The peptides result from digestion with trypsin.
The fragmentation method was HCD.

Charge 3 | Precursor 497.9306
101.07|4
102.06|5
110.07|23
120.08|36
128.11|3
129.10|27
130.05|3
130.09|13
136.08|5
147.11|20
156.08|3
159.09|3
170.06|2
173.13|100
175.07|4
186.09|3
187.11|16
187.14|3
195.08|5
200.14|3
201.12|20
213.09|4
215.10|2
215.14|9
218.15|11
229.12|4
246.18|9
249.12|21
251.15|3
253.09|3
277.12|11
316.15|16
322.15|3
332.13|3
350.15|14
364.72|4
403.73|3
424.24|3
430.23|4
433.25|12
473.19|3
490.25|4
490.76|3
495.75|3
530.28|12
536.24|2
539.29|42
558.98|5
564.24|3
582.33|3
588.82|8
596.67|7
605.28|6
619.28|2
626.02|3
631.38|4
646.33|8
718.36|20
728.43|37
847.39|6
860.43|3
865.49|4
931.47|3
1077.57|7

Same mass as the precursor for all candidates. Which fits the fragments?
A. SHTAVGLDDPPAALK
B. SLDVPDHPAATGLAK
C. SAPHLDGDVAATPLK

Candidate B.

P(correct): 0.99
Ions assigned:
- 147.11: y1+
- 218.15: y2+
- 631.38: y7+
- 728.43: y8+
- 364.72: y8++
- 865.49: y9+
- 433.25: y9++
- 490.76: y10++
- 1077.57: y11+
- 539.29: y11++
- 588.82: y12++
- 646.33: y13++
- 201.12: b2+
- 316.15: b3+
- 129.10: y1-H2O+
- 130.09: y1-NH3+
- 200.14: y2-H2O+
- 424.24: y9-H2O++
- 530.28: y11-H2O++
- 173.13: a2+
- 187.11: internal DV-CO
- 213.09: internal PD
- 215.10: internal DV
- 229.12: internal LD
- 253.09: internal DH
- 350.15: internal PDH
- 110.07: immonium H